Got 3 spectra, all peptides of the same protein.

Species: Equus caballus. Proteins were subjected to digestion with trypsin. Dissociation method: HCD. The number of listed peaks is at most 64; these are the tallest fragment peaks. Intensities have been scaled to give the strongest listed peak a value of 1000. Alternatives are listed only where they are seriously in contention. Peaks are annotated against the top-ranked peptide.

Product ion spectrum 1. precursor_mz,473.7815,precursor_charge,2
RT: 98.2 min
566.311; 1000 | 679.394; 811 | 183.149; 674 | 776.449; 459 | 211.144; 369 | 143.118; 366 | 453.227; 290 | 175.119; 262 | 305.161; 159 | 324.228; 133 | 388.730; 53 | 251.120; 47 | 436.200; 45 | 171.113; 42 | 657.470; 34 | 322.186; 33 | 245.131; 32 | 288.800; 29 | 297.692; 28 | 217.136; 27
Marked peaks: y_1 +R (175.12); y_2 +F (322.19); y_3 +M (453.23); y_4 +L (566.31); y_5 +L (679.39); y_6 +P (776.45); y_6(2+) (388.73); b_2 +GL (171.11); y_2-NH3 (305.16); y_3-NH3 (436.20); a_2 (143.12); internal LP-CO (183.15); internal LP (211.14); internal LM-CO (217.14); internal LM (245.13); internal LPL (324.23)
Putative IDs:
#1 GLPLLMFR	99%

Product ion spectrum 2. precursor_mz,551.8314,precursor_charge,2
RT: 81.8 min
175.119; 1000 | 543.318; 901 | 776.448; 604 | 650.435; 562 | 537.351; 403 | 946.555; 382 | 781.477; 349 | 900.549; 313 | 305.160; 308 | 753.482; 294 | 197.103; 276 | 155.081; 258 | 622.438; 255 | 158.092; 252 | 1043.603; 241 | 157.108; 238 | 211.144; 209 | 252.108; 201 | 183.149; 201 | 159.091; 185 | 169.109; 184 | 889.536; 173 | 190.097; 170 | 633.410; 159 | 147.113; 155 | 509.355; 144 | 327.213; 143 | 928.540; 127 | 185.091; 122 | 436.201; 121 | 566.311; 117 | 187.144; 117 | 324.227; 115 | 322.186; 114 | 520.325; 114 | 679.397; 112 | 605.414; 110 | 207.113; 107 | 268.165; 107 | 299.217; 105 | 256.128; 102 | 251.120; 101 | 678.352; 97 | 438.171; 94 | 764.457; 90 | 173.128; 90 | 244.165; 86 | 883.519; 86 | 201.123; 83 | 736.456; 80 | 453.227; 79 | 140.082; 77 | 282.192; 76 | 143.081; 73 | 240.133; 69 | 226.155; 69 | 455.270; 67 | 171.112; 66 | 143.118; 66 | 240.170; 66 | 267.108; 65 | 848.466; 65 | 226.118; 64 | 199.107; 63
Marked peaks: y_1 +R (175.12); y_2 +F (322.19); y_3 +M (453.23); y_4 +L (566.31); y_5 +L (679.40); y_6 +P (776.45); y_7 +L (889.54); y_8 +G (946.56); b_3 +RGL (327.21); b_5 +PL (537.35); b_6 +L (650.44); b_7 +M (781.48); b_8 +F (928.54); y_1-H2O (157.11); y_1-NH3 (158.09); y_2-NH3 (305.16); y_3-NH3 (436.20); b_2-NH3 (197.10); b_5-NH3 (520.33); b_6-NH3 (633.41); b_7-NH3 (764.46); a_3 (299.22); a_5 (509.36); a_6 (622.44); a_7 (753.48); a_8 (900.55); parent-NH3(2+) (543.32); internal GL-CO (143.12); internal GL (171.11); internal LP-CO (183.15); internal LP (211.14); internal GLP (268.17); internal LPL (324.23); internal PLLM (455.27)
Putative IDs:
#1 RGLPLLMFR	99%

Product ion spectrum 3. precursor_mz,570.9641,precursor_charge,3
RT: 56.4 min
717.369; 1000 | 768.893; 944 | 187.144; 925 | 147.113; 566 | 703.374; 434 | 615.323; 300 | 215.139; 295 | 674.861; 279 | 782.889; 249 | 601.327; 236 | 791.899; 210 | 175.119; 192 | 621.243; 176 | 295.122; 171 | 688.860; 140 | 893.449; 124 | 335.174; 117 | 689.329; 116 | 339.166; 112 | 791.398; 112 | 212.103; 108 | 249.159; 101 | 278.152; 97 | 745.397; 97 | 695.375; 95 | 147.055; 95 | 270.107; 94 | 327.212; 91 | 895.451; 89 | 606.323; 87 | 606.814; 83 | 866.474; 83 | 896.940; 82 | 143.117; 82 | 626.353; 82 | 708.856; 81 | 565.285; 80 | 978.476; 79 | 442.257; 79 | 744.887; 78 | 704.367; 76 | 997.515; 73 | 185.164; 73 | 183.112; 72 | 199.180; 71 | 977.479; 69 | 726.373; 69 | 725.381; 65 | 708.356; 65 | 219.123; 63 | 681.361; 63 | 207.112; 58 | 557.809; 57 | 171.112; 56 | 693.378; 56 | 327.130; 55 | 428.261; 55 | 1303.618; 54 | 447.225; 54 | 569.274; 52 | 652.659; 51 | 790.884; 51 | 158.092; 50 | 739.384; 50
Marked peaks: y_1 +K (147.11); y_2 +M (278.15); y_3 +G (335.17); y_5 +SF (569.27); b_2 +IG (171.11); b_3 +R (327.21); b_6 +EVA (626.35); b_8(2+) +TR (442.26); b_11(2+) +MQS (615.32); b_12(2+) +F (688.86); b_13(2+) +G (717.37); b_14(2+) +M (782.89); y_14-NH3(2+) (790.88); b_8-NH3 (866.47); b_9-NH3 (997.52); b_11-H2O(2+) (606.32); b_11-NH3(2+) (606.81); b_13-H2O(2+) (708.36); b_13-NH3(2+) (708.86); a_2 (143.12); parent-NH3(3+) (565.29); internal VATR (428.26)
Putative IDs:
#1 IGREVATRMQSFGMK	99%

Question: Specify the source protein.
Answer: D-3-phosphoglycerate dehydrogenase (PHGDH, F7A9G6).

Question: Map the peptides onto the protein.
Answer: IGREVATRMQSFGMK (163-177), RGLPLLMFR (468-476), GLPLLMFR (469-476).

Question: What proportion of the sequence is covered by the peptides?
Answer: 4% of the sequence (24 out of 540 residues).